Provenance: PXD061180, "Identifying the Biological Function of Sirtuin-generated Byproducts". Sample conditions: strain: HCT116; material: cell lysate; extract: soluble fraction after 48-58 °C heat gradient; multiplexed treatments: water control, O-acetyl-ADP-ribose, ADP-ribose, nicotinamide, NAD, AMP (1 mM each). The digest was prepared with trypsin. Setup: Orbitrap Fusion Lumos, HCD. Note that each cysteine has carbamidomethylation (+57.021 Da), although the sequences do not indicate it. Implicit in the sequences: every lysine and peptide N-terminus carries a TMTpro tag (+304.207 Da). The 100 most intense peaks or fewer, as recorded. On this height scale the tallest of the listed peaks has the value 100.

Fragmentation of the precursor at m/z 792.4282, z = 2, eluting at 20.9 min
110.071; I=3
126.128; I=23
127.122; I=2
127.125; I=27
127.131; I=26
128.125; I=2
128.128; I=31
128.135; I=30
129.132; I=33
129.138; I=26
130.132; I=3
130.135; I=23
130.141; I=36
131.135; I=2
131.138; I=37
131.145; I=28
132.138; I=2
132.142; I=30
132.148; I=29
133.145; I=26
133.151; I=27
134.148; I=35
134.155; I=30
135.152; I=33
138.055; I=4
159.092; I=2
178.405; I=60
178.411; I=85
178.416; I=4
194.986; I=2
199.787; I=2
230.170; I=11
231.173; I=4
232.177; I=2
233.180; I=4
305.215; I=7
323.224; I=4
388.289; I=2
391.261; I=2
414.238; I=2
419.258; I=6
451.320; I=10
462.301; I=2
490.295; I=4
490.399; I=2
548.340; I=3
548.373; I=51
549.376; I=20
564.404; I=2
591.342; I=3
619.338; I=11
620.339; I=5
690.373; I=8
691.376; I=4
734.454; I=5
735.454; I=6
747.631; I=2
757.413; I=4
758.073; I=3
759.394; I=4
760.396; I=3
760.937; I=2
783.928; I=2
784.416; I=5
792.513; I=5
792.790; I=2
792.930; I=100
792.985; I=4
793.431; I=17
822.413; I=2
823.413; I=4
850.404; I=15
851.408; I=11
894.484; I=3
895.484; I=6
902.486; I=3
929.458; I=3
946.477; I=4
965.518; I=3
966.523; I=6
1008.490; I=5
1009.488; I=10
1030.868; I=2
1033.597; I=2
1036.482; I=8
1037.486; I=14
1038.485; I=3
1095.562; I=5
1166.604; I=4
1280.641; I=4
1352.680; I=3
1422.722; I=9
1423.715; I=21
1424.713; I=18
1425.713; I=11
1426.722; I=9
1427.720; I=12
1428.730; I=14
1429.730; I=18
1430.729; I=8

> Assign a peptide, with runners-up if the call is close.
{"NAEACWPK": 0.99}

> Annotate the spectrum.
451.32 y1
548.37 y2
734.45 y3
894.48 y4
965.52 y5
419.26 b1
490.30 b2
619.34 b3
690.37 b4
850.40 b5
1036.48 b6
391.26 a1
462.30 a2
591.34 a3
822.41 a5
1008.49 a6
159.09 W immonium
305.22 cleaved tag
126.13 reporter ion
127.12 reporter ion
127.13 reporter ion
127.13 reporter ion
128.13 reporter ion
128.13 reporter ion
128.14 reporter ion
129.13 reporter ion
129.14 reporter ion
130.13 reporter ion
130.14 reporter ion
130.14 reporter ion
131.14 reporter ion
131.14 reporter ion
131.15 reporter ion
132.14 reporter ion
132.14 reporter ion
132.15 reporter ion
133.15 reporter ion
133.15 reporter ion
134.15 reporter ion
134.16 reporter ion
135.15 reporter ion
549.38 y2 iso1
620.34 b3 iso1
691.38 b4 iso1
851.41 b5 iso1

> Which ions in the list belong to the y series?
y1, y2, y3, y4 and y5.